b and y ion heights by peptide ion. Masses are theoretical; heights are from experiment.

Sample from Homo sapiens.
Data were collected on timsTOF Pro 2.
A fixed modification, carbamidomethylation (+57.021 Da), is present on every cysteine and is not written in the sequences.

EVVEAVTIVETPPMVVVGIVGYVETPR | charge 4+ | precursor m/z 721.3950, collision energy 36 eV
328.19 | 100 b3
457.23 | 82 b4
502.26 | 47 y4
601.33 | 51 y5
821.42 | 92 y7
856.97 | 49 y16++
1170.63 | 53 b11

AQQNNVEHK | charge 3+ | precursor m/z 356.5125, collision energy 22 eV
284.17 | 46 y2
328.16 | 89 b3
413.21 | 100 y3
434.72 | 84 y7++
442.20 | 79 b4
512.28 | 21 y4
556.25 | 68 b5
626.33 | 72 y5
740.37 | 19 y6

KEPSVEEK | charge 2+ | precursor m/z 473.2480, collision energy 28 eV
258.14 | 37 b2
276.16 | 17 y2
405.20 | 33 y3
442.23 | 29 b4
504.27 | 8 y4
591.30 | 42 y5
670.34 | 87 b6
688.35 | 100 y6
799.38 | 32 b7
817.39 | 47 y7